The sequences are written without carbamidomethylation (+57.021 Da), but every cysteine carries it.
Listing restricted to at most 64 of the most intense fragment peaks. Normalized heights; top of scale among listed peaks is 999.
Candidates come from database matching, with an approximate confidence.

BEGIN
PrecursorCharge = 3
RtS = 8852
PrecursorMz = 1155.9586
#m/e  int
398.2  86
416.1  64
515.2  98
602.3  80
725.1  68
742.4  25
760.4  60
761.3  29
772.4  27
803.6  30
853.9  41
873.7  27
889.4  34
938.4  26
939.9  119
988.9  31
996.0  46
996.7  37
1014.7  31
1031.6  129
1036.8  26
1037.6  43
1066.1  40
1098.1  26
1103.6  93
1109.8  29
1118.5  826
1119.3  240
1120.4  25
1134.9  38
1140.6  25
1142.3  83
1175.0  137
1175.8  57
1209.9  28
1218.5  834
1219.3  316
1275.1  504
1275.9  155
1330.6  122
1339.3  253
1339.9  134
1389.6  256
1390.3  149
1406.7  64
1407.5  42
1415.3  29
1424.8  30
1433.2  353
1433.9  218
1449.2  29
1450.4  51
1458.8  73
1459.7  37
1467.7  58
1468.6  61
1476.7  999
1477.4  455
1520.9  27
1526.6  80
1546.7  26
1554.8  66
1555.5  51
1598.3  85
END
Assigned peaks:
* 725.1 = y13^2+
* 939.9 = y18^2+
* 1175.0 = y22^2+
* 1218.5 = y23^2+
* 1275.1 = y24^2+
* 1339.3 = y25^2+
* 1433.2 = y27^2+
* 1476.7 = y28^2+
* 1036.8 = y30^3+
* 1598.3 = y31^2+
* 1103.6 = y32^3+
* 416.1 = b4
* 515.2 = b5
* 602.3 = b6
* 1031.6 = b10
* 398.2 = b4-18
* 772.4 = b8-18
* 1458.8 = b14-17
* 1118.5 = b11 or y21^2+
* 1389.6 = y26^2+ or b27^2+
* 1459.7 = b14-17 isotope
Peptide call: (+43.01)-DLSGVSSTQISLPFITAGEAGPLHLELTLTRAK (fairly high)
Intensity explained: 62% | Bonds covered: 12 of 32 | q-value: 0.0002 | From protein: Chaperone protein DnaK (dnaK, P17820) | Protein positions: 242-274 | Organism: Bacillus subtilis | Precursor neutral mass: 3464.854 Da | Order not fixed by the main ion series: S7-T8, L12-I15, T16-A20, G21-K33

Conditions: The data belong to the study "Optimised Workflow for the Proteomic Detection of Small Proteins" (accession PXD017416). Organism(s): Bacillus subtilis subsp. subtilis str. 168. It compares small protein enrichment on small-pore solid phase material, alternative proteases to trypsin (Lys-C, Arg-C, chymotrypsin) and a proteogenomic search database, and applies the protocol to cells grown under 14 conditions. Proteins were proteolysed with trypsin. Fragmentation type: CID. Fragment tolerance: 0.5 m/z.